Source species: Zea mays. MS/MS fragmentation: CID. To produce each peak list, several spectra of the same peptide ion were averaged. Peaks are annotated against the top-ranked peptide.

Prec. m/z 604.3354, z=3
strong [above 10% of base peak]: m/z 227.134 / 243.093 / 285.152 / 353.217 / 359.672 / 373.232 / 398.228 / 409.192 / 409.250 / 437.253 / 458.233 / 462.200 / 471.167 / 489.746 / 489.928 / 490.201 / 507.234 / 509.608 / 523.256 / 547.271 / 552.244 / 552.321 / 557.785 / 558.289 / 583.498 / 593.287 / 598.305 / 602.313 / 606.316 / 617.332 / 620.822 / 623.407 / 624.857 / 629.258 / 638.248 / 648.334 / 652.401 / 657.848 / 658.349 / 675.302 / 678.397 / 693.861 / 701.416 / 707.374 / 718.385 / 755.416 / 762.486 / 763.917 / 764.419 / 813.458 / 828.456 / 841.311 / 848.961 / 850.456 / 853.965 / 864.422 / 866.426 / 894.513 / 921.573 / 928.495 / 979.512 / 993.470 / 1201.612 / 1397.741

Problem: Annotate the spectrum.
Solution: 409.192 y3 +MMK, 638.248 y5 +ND, 864.422 y7 +IL, 557.785 y9 2+ +HL, 1201.612 y10 +S, 657.848 y11 2+ +I, 707.374 y12 2+ +V, 763.917 y13 2+ +L, 509.608 y13 3+, 813.458 y14 2+ +V, 848.961 y15 2+ +A, 285.152 b3 +NAV, 398.228 b4 +L, 755.416 y13-NH3 2+, 598.305 precursor-H2O 3+, 558.289 y9 2+ M+1, 764.419 y13 2+ M+1

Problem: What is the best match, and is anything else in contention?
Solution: NAVLVISHLILNDMMK
ID confidence: confident, 99%